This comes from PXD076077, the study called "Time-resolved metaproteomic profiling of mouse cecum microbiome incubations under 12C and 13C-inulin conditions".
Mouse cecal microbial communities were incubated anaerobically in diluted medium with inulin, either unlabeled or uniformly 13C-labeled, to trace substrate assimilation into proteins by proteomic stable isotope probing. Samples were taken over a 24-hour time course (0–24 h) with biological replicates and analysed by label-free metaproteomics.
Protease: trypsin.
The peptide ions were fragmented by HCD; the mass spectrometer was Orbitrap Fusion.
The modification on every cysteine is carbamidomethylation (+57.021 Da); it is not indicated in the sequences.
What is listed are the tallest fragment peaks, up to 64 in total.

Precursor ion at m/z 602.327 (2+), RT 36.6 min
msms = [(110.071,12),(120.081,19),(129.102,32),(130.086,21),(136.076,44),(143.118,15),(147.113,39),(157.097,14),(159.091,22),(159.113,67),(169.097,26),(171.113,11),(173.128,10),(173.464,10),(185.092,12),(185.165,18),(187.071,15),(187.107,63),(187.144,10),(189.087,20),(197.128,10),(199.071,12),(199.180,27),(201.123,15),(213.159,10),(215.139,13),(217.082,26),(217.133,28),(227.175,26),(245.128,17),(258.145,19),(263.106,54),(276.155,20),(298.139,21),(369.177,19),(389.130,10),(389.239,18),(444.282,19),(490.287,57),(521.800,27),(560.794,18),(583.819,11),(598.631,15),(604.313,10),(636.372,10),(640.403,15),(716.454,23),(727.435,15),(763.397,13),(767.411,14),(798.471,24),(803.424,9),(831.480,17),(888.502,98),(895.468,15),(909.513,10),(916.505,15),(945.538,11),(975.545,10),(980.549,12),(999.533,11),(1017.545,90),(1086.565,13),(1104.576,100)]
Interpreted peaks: 129.10 -> y(1)-H2O | 130.09 -> y(1)-NH3 | 147.11 -> y(1) | 159.11 -> a(2) | 169.10 -> b(2)-H2O | 187.07 -> internal-EG | 187.11 -> b(2) | 187.14 -> internal-IT-CO | 189.09 -> internal-SE-CO | 197.13 -> internal-IT-H2O | 199.07 -> internal-SE-H2O | 199.18 -> internal-II-CO | 215.14 -> internal-IT | 217.08 -> internal-SE | 227.18 -> internal-II | 258.15 -> y(2)-H2O | 276.16 -> y(2) | 298.14 -> b(3)-H2O | 389.13 -> internal-SEGD | 389.24 -> y(3) | 490.29 -> y(4) | 716.45 -> y(6) | 831.48 -> y(7) | 888.50 -> y(8) | 999.53 -> y(9)-H2O | 1017.55 -> y(9) | 1086.57 -> y(10)-H2O | 1104.58 -> y(10)
Leading candidate: VSEGDIITIEK (0.99)
Modifications: none; Molecular formula: C52H90N12O20; Share of listed intensity explained: 60%; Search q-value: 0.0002